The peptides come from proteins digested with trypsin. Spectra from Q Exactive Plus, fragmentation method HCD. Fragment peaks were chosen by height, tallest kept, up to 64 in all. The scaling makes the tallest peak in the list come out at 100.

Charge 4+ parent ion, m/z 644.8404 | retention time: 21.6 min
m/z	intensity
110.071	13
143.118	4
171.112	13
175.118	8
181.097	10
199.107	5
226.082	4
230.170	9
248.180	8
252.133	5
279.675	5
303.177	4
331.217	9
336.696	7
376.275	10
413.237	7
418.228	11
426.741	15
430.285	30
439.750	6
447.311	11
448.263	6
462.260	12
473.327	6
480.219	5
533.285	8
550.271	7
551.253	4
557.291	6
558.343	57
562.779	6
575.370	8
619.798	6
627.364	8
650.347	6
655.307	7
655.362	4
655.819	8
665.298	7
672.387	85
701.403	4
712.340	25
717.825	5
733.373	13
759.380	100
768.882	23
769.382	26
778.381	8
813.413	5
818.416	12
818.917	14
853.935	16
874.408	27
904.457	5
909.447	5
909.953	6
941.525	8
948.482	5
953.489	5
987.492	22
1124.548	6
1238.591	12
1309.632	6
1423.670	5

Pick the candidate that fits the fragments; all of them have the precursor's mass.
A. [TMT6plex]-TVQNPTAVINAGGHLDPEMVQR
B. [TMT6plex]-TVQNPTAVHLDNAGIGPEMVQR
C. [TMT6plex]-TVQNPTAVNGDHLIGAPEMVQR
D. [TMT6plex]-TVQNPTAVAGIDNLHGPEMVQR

Answer: A

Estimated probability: 0.99
Annotated peaks:
175.118	y1
303.177	y2
533.285	y4
759.380	y6
874.408	y7
987.492	y8
1124.548	y9
562.779	y9(2+)
1238.591	y11
619.798	y11(2+)
1309.632	y12
1423.670	y13
712.340	y13(2+)
768.882	y14(2+)
818.416	y15(2+)
853.935	y16(2+)
904.457	y17(2+)
331.217	b1
430.285	b2
558.343	b3
672.387	b4
941.525	b7
655.362	b4-NH3
143.118	int. AV-CO
171.112	int. AV
181.097	int. PT-H2O
199.107	int. PT
110.071	H immonium
230.170	cleaved tag
769.382	y14(2+) M+1
818.917	y15(2+) M+1